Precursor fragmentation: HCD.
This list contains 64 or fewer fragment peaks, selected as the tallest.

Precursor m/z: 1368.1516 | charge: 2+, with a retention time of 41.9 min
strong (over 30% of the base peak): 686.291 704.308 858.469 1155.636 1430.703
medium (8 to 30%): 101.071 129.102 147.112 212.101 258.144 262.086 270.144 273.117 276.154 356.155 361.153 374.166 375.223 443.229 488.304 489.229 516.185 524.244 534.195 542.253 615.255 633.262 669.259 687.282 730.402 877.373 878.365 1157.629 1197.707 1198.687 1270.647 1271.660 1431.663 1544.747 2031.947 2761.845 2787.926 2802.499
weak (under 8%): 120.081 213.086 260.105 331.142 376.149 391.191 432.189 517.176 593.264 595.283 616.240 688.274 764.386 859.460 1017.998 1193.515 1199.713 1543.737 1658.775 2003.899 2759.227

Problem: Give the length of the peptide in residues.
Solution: A total of 24 residues.

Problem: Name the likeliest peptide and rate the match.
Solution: SGQTC[+57.0215]VAPDYILC[+57.0215]DPSIQNQIVEK
How sure: secure, 99%

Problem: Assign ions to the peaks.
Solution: 1155.636 -> y10, 686.291 -> b7-H2O, 704.308 -> b7, 858.469 -> y7, 1430.703 -> y12, 262.086 -> int(TC[+57.0215]), 374.166 -> b4, 516.185 -> b5-H2O, 375.223 -> y3, 633.262 -> b6, 356.155 -> b4-H2O, 273.117 -> b3, 730.402 -> y6, 687.282 -> b7-NH3, 101.071 -> Q immonium, 361.153 -> int(TC[+57.0215]V), 489.229 -> int(PDYI), 147.112 -> y1, 276.154 -> y2, 534.195 -> b5, 615.255 -> b6-H2O, 1270.647 -> y11, 488.304 -> y4, 258.144 -> y2-H2O, 129.102 -> y1-H2O, 213.086 -> int(PD), 260.105 -> int(C[+57.0215]V), 517.176 -> b5-NH3, 376.149 -> int(PDY), 616.240 -> b6-NH3, 432.189 -> int(TC[+57.0215]VA), 331.142 -> int(C[+57.0215]VA)

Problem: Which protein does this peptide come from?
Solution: Aldehyde dehydrogenase, dimeric NADP-preferring (ALDH3A1, P30838), residues 240 to 263.

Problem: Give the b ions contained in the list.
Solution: b3, b4, b5, b6 and b7.